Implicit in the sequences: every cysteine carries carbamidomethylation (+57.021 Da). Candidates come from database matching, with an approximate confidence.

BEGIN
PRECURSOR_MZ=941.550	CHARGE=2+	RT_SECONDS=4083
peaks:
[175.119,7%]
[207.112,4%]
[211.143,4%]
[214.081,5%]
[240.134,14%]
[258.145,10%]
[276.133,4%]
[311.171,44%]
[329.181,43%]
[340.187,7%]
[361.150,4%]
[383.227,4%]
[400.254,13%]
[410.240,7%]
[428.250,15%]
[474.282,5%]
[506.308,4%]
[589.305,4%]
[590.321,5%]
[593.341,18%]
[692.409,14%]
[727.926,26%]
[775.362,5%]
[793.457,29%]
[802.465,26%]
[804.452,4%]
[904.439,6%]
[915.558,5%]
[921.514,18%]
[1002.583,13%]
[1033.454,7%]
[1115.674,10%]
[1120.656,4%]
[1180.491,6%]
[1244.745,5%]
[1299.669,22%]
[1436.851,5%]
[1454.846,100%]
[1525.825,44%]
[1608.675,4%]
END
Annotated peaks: 802.465 -> y7, 915.558 -> y8 +L, 1002.583 -> y9 +S, 1115.674 -> y10 +I, 1454.846 -> y13 +PLE, 727.926 -> y13 2+, 258.145 -> b3 +GVT, 329.181 -> b4 +A, 428.250 -> b5 +V, 240.134 -> b3-H2O, 311.171 -> b4-H2O, 410.240 -> b5-H2O, 400.254 -> a5, 211.143 -> int(PL), 340.187 -> int(PLE)
Best candidate: GVTAVPLEISLPLKETSK (90%)
Modified residues: none
Theoretical neutral mass: 1881.0823 Da
Backbone bonds with an ion: 7 of 17
Source protein: Nascent polypeptide-associated complex subunit alpha, muscle-specific form (Naca, P70670)
Observed mass: 1881.085 Da

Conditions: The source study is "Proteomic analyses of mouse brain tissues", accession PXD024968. The material is from Mus musculus. Enzyme: trypsin. Measured on Q Exactive HF (HCD).